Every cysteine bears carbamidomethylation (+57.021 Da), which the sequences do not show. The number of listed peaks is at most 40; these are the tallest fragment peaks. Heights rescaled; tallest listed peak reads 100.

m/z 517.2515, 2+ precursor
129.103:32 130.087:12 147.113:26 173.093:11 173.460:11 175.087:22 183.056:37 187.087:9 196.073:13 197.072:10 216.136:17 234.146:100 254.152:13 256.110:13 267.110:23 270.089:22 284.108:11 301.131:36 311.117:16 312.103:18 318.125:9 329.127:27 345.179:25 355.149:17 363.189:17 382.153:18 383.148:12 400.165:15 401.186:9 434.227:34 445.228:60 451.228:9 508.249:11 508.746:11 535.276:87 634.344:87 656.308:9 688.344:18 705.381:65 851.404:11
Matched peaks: 147.113 is y1, 234.146 is y2, 363.189 is y3, 434.227 is y4, 535.276 is y5, 634.344 is y6, 705.381 is y7, 329.127 is b2, 400.165 is b3, 129.103 is y1-H2O, 130.087 is y1-NH3, 216.136 is y2-H2O, 345.179 is y3-H2O, 311.117 is b2-H2O, 312.103 is b2-NH3, 382.153 is b3-H2O, 301.131 is a2, 508.249 is parent-H2O^2, 508.746 is parent-NH3^2, 173.093 is internal TA
What it could be:
* [Formyl]-NWAVTAESK, 75%

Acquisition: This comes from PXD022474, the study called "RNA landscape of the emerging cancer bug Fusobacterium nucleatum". The biological material was derived from Fusobacterium nucleatum subsp. nucleatum ATCC 23726. The study maps the RNA landscape of Fusobacterium nucleatum and tests the regulatory sRNA FoxI by proteomics. Total protein or outer membrane fractions were analysed from bacteria carrying an empty vector, a FoxI overexpression plasmid, or a plasmid expressing the mutant FoxI-3C, with a gel region of interest analysed. Sample conditions: strain: ATCC 23726. Digestion protease: trypsin. Instrument = Orbitrap Fusion; fragmentation = HCD.